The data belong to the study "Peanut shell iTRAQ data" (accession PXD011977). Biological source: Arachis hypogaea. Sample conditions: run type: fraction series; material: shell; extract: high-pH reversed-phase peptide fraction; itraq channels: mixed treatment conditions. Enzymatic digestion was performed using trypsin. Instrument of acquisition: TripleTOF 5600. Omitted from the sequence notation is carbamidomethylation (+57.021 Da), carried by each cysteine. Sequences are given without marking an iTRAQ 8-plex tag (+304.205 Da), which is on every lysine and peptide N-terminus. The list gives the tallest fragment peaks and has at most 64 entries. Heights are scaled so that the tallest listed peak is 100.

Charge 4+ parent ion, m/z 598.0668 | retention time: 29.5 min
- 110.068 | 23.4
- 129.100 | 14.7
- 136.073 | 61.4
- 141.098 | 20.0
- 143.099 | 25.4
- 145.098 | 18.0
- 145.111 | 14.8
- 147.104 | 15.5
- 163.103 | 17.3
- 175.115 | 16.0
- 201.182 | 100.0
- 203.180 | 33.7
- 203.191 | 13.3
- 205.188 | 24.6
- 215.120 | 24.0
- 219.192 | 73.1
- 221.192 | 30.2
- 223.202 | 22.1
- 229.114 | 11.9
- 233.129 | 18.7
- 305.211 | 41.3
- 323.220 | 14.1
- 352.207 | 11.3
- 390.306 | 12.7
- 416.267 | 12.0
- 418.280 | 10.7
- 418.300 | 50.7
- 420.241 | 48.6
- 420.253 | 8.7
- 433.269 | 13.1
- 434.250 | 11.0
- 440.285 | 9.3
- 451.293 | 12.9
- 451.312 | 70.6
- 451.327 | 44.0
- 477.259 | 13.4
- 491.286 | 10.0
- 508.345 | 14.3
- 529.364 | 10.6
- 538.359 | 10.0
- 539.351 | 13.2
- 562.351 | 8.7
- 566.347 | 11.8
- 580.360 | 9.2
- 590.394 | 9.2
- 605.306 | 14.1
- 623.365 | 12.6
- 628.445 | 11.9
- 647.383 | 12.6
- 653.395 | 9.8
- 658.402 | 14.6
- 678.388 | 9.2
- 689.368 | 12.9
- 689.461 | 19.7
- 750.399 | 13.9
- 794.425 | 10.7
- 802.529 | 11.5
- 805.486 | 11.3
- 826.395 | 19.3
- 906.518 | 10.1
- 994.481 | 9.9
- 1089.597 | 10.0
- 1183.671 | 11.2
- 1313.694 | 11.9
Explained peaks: y1+ +K at 451.312 | y2+ +G at 508.345 | y3+ +D at 623.365 | b2+ +AG at 433.269 | b5+ +YDD at 826.395 | b7+ +PA at 994.481 | Y immonium at 136.073 | whole tag at 305.211
Suggested sequence: AGYDDPAIVTGLGTMDGK - high
Mass error: -3.2 ppm
Share of listed intensity explained: 19%
Bonds covered: 6 of 17